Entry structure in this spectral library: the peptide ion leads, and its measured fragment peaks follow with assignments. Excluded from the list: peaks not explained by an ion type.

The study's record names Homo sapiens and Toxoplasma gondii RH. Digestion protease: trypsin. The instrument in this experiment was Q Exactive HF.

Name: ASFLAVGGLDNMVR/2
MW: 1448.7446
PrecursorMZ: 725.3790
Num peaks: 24
120.081 37 imm(F)
175.119 22 y1
233.166 11 internal-FL-CO
261.159 16 internal-FL
288.135 76 b3-H2O
306.146 30 b3
330.182 14 internal-SFL-H2O
348.192 17 internal-SFL
391.236 14 a4
401.221 32 b4-H2O
419.229 44 b4
462.268 14 a5
472.258 16 b5-H2O
490.267 30 b5
502.246 10 y4-NH3
519.272 138 y4
634.301 40 y5
747.382 40 y6
804.405 207 y7
844.395 52 y8-NH3
861.426 999 y8
960.494 694 y9
1031.531 818 y10
1144.615 159 y11
Match confidence: almost certain, 99%